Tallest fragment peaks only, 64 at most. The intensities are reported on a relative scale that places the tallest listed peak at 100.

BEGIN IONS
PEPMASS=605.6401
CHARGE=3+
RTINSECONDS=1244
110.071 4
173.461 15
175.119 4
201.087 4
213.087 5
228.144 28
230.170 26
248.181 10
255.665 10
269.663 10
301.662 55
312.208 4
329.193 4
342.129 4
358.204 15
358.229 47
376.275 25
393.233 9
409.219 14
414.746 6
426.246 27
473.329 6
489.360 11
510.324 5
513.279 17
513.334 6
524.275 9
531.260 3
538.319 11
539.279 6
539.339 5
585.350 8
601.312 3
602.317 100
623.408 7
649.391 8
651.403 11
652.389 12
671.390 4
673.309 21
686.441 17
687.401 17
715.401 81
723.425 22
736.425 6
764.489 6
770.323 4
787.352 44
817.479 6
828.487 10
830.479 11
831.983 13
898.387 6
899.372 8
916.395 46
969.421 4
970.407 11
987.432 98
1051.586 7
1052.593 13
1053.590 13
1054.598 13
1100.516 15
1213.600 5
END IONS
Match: [+229.1629]-GAPM[+15.9949]LLAENC[+57.0215]SPGPR
Estimated probability: 99%
Close rivals: n/a
Modified residues: a TMT 6/10/11-plex tag on the N-terminus, oxidation on M4 and carbamidomethylation on C10
Monoisotopic mass: 1813.9018 Da
Mass error: -1.8 ppm
Bond coverage: 11 of 14
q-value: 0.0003
Protein match: Ciliary microtubule associated protein 1A (CIMAP1A, Q96PU9)
Position in protein: 55-69
Organism: Homo sapiens
Measured neutral mass: 1813.898 Da
Order not shown by the fragments: G1-A2, P3-M4, G13-P14
Ion assignments: y1 = 175.119, int. AE = 201.087, tag ion = 230.170, y3 = 329.193, b2 = 358.229, y4-NH3 = 409.219, y4 = 426.246, y5 = 513.279, b4-CH4SO = 538.319, b4 = 602.317, b5-CH4SO = 651.403, y6 = 673.309, b5 = 715.401, b6-CH4SO = 764.489, y7-NH3 = 770.323, y7 = 787.352, b6 = 828.487, y8-H2O = 898.387, y8-NH3 = 899.372, y8 = 916.395, y9-H2O = 969.421, y9-NH3 = 970.407, y9 = 987.432, y10 = 1100.516, y11 = 1213.600

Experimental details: Sample origin: Homo sapiens. Sample conditions: material: sperm from semen; clinical group: normal. Proteolysis was carried out with trypsin. Spectra were acquired by HCD fragmentation; the instrument was Orbitrap Fusion.